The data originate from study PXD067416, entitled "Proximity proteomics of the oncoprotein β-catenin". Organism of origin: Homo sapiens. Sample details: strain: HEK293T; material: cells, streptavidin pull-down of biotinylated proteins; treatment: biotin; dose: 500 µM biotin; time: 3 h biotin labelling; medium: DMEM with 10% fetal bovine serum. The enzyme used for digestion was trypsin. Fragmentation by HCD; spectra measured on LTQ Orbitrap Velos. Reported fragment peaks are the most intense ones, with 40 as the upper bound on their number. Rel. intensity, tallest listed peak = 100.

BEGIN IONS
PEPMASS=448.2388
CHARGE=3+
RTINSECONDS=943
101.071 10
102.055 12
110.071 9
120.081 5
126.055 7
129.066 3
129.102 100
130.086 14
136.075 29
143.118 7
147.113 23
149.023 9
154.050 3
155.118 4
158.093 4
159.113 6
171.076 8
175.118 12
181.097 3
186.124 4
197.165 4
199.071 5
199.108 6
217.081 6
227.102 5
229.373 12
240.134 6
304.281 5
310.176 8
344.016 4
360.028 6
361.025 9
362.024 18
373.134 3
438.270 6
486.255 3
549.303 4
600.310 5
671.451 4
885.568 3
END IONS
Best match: KLDEQYQKYK (0.90)
PTMs: none; Monoisotopic mass: 1341.6929 Da; Mass error: +1.3 ppm; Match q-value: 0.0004; Measured neutral mass: 1341.695 Da
Peak identities: y1-18 (129.10); imm Y (136.08); y1 (147.11); y1-17 (130.09); imm E (102.06); imm Q (101.07); y2 (310.18); y3 (438.27); y4-17 (549.30); b4 (486.26); DEQ internal (373.13)